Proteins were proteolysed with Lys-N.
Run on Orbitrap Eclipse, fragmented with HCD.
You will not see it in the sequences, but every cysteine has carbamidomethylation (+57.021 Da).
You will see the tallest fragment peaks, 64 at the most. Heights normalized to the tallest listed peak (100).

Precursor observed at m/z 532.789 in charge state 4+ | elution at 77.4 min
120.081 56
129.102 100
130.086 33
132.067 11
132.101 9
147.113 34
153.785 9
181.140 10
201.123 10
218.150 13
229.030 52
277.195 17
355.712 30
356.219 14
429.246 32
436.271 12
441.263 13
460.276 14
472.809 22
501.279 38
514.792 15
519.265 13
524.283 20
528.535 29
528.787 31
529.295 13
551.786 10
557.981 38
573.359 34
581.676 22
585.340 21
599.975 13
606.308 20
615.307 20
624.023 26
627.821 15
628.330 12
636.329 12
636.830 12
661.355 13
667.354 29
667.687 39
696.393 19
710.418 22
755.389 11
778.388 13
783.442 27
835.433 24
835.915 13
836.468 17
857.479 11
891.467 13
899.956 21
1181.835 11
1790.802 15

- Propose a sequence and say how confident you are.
    KSRLLDSVEQDFHLEIAK: confident

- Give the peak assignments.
  147.113 y1+, 218.150 y2+, 460.276 y4+, 573.359 y5+, 710.418 y6+, 355.712 y6++, 857.479 y7+, 429.246 y7++, 615.307 y10++, 667.354 y17+++, 514.792 b9++, 636.329 b11++, 778.388 b13++, 519.265 b13+++, 599.975 b15+++, 661.355 b17+++, 129.102 y1-H2O+, 130.086 y1-NH3+, 201.123 y2-NH3+, 606.308 y10-H2O++, 696.393 b6-NH3+, 783.442 b7-NH3+, 441.263 b8-H2O++, 627.821 b11-NH3++, 528.535 parent-NH3++++, 356.219 internal LEI, 120.081 imm(F), 528.787 parent-NH3++++ iso1, 636.830 b11++ iso1, 667.687 y17+++ iso1

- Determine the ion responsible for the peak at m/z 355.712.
  The signal at m/z 355.712 is annotated y6++: the last 6 residues (HLEIAK), charge 2+.

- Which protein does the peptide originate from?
  Twinfilin-2 (TWF2, Q6IBS0), residues 276 to 293.